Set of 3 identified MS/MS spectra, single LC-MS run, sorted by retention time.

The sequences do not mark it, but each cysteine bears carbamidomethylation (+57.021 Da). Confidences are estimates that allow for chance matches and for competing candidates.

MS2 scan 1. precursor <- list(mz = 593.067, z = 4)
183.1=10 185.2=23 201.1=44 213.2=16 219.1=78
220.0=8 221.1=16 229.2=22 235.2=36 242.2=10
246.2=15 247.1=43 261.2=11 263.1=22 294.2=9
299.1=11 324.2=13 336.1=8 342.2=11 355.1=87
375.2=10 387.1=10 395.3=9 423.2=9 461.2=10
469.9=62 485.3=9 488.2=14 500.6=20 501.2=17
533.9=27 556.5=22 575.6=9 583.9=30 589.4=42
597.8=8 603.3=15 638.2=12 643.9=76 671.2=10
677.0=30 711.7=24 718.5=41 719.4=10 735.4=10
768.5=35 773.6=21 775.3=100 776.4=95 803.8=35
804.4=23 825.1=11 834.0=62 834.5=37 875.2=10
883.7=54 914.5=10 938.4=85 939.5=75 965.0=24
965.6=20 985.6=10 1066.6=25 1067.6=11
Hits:
1. EVIVYVDDNQKPPVGEGLNRK | confident
Peak assignments: y7 at 773.6 | y9^2 at 485.3 | y10 at 1066.6 | y10^2 at 533.9 | y11^2 at 597.8 | y15^2 at 834.0 | y15^3 at 556.5 | y16^2 at 883.7 | y17^2 at 965.0 | y18^3 at 677.0 | b2 at 229.2 | b3 at 342.2 | b3-H2O at 324.2 | b4-H2O at 423.2 | a2 at 201.1 | y10 iso1 at 1067.6

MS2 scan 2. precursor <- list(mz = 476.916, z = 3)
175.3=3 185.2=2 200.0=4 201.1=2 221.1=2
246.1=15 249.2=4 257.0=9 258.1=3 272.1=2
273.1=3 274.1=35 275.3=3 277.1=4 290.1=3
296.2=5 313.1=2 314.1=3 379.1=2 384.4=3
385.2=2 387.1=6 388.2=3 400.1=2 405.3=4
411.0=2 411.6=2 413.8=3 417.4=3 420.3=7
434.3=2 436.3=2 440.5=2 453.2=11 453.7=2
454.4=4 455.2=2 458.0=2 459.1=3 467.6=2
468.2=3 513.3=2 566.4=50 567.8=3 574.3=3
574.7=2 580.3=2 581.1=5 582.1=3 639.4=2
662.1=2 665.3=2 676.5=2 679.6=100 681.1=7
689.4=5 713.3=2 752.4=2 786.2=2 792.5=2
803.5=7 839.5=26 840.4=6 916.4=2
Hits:
1. GAAIEALNDGELQK | fairly confident
Peak assignments: y5 at 574.3 | y6 at 689.4 | y7 at 803.5 | b6 at 513.3 | y2-H2O or b6^2 at 257.0

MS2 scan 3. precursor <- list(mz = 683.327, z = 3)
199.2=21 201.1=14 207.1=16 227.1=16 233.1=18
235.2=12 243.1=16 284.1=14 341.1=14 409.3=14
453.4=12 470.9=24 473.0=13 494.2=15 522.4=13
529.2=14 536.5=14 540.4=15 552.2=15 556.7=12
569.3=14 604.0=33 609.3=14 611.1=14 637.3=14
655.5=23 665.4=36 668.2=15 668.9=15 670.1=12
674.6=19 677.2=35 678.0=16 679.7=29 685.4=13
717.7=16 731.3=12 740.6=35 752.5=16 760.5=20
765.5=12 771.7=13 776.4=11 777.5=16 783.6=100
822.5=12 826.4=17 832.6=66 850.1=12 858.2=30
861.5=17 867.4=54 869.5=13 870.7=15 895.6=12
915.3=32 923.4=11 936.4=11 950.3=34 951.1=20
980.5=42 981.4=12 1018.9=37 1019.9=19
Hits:
1. LLGNMPENAQIDDDLFDK | confident
Peak assignments: y3 at 409.3 | y4 at 522.4 | y5 at 637.3 | y6 at 752.5 | y7 at 867.4 | y8 at 980.5 | y13^2 at 760.5 | b2 at 227.1 | b5 at 529.2 | b8 at 869.5 | b9^2 at 470.9 | b6-NH3 at 609.3 | a2 at 199.2 | y8 iso1 at 981.4

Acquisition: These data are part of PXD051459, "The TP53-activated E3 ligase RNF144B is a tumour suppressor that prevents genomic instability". Sample organism: Mus musculus. The study asks which proteins the TP53 target E3 ubiquitin ligase RNF144B controls during suppression of transformation. Oncogene-expressing (E1A and HRas G12V) mouse embryonic fibroblasts carrying a control shRNA against Renilla luciferase or an shRNA against Rnf144b were compared by label-free steady-state proteomics in three biological replicates each. Sample conditions: material: oncogene-expressing (E1A, HRas G12V) mouse embryonic fibroblasts; genotype: control shRNA (Renilla); medium: DMEM with 10% FBS. Proteins were subjected to digestion with trypsin. Spectra were acquired by HCD fragmentation; the instrument was Orbitrap Eclipse. MS2 resolution: low (0.5 m/z tolerance).